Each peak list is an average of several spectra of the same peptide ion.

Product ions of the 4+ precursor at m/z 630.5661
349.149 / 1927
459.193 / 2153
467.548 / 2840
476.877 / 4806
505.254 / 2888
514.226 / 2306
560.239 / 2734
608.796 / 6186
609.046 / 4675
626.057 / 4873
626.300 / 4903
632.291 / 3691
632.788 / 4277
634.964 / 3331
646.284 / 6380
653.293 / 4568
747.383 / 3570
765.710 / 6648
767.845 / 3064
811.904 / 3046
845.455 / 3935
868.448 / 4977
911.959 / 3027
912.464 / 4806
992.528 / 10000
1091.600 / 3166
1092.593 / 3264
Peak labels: y4 (505.254), y7 +INL (845.455), y8 +F (992.528), y9 +V (1091.600), y13^2+ (747.383), y14^2+ +E (811.904), y15^2+ +L (868.448), y16^2+ +S (911.959), y20^3+ (765.710), y21^4+ +H (608.796), b4 (459.193), b5 +T (560.239), b6^2+ +H (349.149), b12^2+ (646.284), b13^3+ +H (476.877), p-18^4+ (626.057), p-17^4+ (626.300), y21^4+ isotope (609.046), y16^2+ isotope (912.464), y9 isotope (1092.593)
Peptide candidates: {"SHAYTHSLEAGHHVFINLQTEK": "confident, 99%"}
Mods: none; Explained intensity: 79%; Backbone bonds with an ion: 13 of 21; Residues whose order the peaks leave open: A3-Y4, A10-H12, I16-L18, Q19-K22

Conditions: The analysed material came from Zea mays. Fragmentation was carried out by CID.